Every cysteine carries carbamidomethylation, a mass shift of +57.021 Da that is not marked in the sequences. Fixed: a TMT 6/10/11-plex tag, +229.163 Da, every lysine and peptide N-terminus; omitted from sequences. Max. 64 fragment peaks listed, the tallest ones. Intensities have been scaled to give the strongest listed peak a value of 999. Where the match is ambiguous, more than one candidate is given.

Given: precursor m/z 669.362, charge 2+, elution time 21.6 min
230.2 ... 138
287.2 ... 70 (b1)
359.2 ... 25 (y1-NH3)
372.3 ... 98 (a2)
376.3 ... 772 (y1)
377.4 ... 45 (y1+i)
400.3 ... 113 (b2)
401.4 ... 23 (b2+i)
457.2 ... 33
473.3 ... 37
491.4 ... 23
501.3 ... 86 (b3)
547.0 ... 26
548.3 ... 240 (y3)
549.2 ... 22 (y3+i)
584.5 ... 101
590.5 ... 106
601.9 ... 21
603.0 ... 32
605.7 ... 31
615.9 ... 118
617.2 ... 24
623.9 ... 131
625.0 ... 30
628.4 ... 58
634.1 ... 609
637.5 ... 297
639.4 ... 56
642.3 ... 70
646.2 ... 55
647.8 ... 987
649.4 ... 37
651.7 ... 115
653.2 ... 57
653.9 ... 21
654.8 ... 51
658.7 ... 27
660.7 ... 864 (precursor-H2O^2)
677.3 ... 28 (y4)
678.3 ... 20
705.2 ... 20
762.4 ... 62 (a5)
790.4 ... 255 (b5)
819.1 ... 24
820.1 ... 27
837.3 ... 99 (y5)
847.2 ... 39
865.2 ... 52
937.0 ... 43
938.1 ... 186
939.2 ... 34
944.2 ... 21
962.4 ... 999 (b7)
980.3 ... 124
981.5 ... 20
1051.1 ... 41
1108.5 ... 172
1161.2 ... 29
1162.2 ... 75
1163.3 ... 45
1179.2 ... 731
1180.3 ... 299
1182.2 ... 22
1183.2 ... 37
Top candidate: GLTCEGDK [99%]
Formula: C50[13C]8H98N12[15N]2O19S
Matched intensity: 42%
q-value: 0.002
Source protein: Colipase (CLPS, P04118)
Protein positions: 83-90
Protein's organism: Homo sapiens
Precursor neutral mass: 1336.709 Da
Residues whose order the peaks leave open: G6-D7

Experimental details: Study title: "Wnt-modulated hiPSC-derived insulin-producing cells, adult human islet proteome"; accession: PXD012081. Sample: Homo sapiens. Experimental condition: run type: fraction series; material: hiPSC-derived pancreatic endocrine cells and adult pancreatic islets (mixed in TMT pool); extract: basic pH reversed-phase peptide fraction. Digestion protease: trypsin. MS2 spectra: CID, acquired on Orbitrap Fusion. Fragment masses are of low resolution, good to about 0.5 m/z.